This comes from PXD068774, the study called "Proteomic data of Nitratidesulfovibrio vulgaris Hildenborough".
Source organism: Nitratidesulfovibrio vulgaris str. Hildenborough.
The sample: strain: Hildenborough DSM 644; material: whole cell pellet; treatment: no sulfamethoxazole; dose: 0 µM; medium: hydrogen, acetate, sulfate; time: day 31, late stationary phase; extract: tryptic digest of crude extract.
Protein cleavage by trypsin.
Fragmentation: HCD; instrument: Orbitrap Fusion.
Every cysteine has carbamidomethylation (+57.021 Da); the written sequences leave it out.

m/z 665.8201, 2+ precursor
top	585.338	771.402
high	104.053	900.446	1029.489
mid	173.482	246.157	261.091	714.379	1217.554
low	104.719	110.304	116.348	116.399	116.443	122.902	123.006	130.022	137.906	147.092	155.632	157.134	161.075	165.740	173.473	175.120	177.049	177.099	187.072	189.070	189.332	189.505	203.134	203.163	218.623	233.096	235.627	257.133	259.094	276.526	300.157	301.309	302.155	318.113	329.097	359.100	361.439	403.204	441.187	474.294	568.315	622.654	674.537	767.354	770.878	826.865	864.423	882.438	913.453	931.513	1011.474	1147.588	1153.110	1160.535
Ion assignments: 175.120 (y1); 246.157 (y2); 585.338 (y5); 714.379 (y6); 771.402 (y7); 900.446 (y8); 1029.489 (y9); 1160.535 (y10); 1217.554 (y11); 302.155 (b3); 568.315 (y5-NH3); 882.438 (y8-H2O); 1011.474 (y9-H2O); 161.075 (int(GM-CO)); 187.072 (int(EG)); 189.070 (int(GM)); 233.096 (int(ME-CO)); 259.094 (int(EE)); 261.091 (int(ME)); 318.113 (int(GME)); 104.053 (Imm-M)
Candidates, best first:
* LGMEEGEPIEAR | 0.99
Elemental formula: C55H91N15O21S
Precursor error: +1.6 ppm
Bonds covered: 9 of 11
Neutral mass: 1329.626 Da
Order not fixed by the main ion series: P8-E10